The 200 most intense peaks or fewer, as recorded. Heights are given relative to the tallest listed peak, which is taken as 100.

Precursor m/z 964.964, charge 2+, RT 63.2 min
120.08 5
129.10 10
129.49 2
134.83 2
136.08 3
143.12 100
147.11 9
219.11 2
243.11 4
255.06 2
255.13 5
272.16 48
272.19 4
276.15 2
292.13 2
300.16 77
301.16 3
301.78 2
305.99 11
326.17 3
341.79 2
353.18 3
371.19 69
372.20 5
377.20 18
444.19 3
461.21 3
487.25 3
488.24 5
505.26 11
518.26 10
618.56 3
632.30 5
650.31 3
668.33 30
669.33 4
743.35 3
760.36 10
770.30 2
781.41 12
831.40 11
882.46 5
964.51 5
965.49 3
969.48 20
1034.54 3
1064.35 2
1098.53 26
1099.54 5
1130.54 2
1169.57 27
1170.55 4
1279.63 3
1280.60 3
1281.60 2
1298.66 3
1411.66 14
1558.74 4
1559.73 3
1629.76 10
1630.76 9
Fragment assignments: 147.11 -> y1, 276.15 -> y2, 377.20 -> y3, 505.26 -> y4, 668.33 -> y5, 781.41 -> y6, 882.46 -> y7, 969.48 -> y8, 1098.53 -> y9, 1169.57 -> y10, 1411.66 -> y12, 1558.74 -> y13, 1629.76 -> y14, 300.16 -> b2, 371.19 -> b3, 518.26 -> b4, 632.30 -> b5, 760.36 -> b6, 831.40 -> b7, 129.10 -> y1-H2O, 487.25 -> y4-H2O, 488.24 -> y4-NH3, 650.31 -> y5-H2O, 1279.63 -> y11-H2O, 1280.60 -> y11-NH3, 353.18 -> b3-H2O, 143.12 -> a1, 272.16 -> a2, 219.11 -> internal AF, 243.11 -> internal NQ, 292.13 -> internal YQ, 461.21 -> internal AFNQ, 120.08 -> immonium F, 136.08 -> immonium Y, 301.16 -> b2 isotope, 372.20 -> b3 isotope, 669.33 -> y5 isotope, 1099.54 -> y9 isotope, 1281.60 -> y11-NH3 isotope, 1559.73 -> y13 isotope, 1630.76 -> y14 isotope
Rank 1: [Carbamidomethyl]-IEAFNQAESTIYQTEK, 65%; or IE[Carbamidomethyl]AFNQAESTIYQTEK, 10%
Too few site-determining ions to place the modification firmly.
Precursor neutral mass: 1927.913 Da

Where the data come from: organism=Clostridioides difficile 630. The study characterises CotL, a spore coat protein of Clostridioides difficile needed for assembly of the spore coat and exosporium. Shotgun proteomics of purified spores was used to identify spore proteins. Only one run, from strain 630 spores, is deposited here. Digestion was done with trypsin. Instrument: Q Exactive HF (fragmentation by HCD).